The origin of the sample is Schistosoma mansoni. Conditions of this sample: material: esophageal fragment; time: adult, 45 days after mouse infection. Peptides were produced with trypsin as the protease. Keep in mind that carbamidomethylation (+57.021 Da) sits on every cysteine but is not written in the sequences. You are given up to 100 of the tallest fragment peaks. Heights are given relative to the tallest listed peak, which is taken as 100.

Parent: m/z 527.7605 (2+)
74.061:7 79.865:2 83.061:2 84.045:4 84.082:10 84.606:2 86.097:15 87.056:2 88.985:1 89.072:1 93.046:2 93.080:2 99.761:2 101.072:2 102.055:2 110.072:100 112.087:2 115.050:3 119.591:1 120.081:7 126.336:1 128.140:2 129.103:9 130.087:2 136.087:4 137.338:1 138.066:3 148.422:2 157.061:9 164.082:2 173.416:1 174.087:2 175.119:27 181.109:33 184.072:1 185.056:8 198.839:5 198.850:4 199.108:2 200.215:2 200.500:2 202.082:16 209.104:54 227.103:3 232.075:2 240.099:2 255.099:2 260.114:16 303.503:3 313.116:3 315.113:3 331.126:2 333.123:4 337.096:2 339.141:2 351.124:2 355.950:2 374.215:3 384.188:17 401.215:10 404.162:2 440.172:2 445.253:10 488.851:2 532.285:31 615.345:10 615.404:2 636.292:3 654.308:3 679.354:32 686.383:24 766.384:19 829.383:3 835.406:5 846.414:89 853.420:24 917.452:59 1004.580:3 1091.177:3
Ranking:
1. HACATLPER, probability 99%
Modifications: only the fixed ones; Molecular formula: C43H71N15O14S; Calculated mass: 1053.5026 Da; Mass error: +3.7 ppm; Matched intensity: 63%; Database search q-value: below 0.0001; Organism: Schistosoma mansoni; Observed mass: 1053.506 Da; Residues the ladder does not order: T5-L6, P7-E8
Ions assigned: 175.119 (y1), 401.215 (y3), 615.345 (y5), 686.383 (y6), 846.414 (y7), 917.452 (y8), 209.104 (b2), 440.172 (b4), 654.308 (b6), 384.188 (y3-17), 829.383 (y7-17), 351.124 (b3-18), 636.292 (b6-18), 181.109 (a2), 199.108 (internal PE-28), 227.103 (internal PE), 232.075 (internal AC), 315.113 (internal CAT-18), 333.123 (internal CAT), 404.162 (internal ACAT), 74.061 (T immonium), 84.045 (E-18 immonium), 86.097 (L/I immonium), 102.055 (E immonium), 110.072 (H immonium), 112.087 (R-17 immonium)